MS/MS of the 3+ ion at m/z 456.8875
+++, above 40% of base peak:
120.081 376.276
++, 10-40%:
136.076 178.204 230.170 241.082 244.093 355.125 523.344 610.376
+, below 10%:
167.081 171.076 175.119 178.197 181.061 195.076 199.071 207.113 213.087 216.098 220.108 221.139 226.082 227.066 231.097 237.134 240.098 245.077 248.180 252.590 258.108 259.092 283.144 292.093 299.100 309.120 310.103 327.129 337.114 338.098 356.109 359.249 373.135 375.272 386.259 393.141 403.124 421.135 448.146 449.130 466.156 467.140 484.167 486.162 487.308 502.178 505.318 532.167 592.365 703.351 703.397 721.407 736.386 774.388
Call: EENEEQSFK(+229.16)
Certainty: 99%
Modified residues: a TMT 6/10/11-plex tag on K9 | Monoisotopic mass: 1367.6408 Da | Mass error: -0.1 ppm | Backbone bonds with an ion: 6 of 8 | Protein: Kinesin family member 13B (Kif13b, A0A286YCV9) | Residues: 137-145 | Organism: Mus musculus | Precursor neutral mass: 1367.641 Da
Assignments: y1 at 376.276 | y2 at 523.344 | y3 at 610.376 | b2 at 259.092 | b3 at 373.135 | b4 at 502.178 | y1-NH3 at 359.249 | y3-H2O at 592.365 | y4-NH3 at 721.407 | b2-H2O at 241.082 | b3-H2O at 355.125 | b3-NH3 at 356.109 | b4-H2O at 484.167 | a2 at 231.097 | QS internal at 216.098 | EN-H2O internal at 226.082 | EQ-H2O internal at 240.098 | EN internal at 244.093 | EQ internal at 258.108 | F immonium at 120.081 | intact tag at 230.170

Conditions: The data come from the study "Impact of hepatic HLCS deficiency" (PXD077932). Organism of origin: Mus musculus. Experimental condition: run type: fraction series; material: liver; genotype: Hlcs floxed; time: 24 h fasted; tmt mix: eGFP-injected control and iCre-injected Hlcs liver knockout; fraction: 17. Digestion: trypsin. Instrument: Orbitrap Fusion Lumos (fragmentation by HCD).